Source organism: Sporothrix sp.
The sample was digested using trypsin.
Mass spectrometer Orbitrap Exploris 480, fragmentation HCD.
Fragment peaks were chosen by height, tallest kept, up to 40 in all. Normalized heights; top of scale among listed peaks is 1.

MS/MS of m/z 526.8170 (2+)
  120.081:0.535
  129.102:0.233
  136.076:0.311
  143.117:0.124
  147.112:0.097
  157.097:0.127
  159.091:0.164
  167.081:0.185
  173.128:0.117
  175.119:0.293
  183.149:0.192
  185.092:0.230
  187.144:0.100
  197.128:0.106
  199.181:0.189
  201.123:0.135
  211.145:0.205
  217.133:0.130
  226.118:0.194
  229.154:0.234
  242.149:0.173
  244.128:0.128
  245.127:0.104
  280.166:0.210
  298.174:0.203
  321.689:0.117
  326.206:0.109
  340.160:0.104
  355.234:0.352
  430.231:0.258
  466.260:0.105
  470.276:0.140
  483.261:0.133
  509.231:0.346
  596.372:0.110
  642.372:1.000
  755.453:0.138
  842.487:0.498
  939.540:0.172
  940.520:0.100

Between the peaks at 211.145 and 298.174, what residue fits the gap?
Observed 87.029, residue mass 87.032, matched to serine (S).

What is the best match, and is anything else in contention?
IPSLPLAWR
ID confidence: confident

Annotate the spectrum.
175.119	y1
642.372	y5
321.689	y5^2+
755.453	y6
842.487	y7
939.540	y8
470.276	y8^2+
211.145	b2
298.174	b3
280.166	b3-H2O
183.149	a2
159.091	Imm-W

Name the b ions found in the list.
b2 and b3.

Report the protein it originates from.
Glutamate carboxypeptidase (SEUCBS140593_008164, A0ABP0CJD4, Sporothrix eucalyptigena), residues 538 to 546 (shared; other genes: 2).

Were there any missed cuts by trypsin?
No.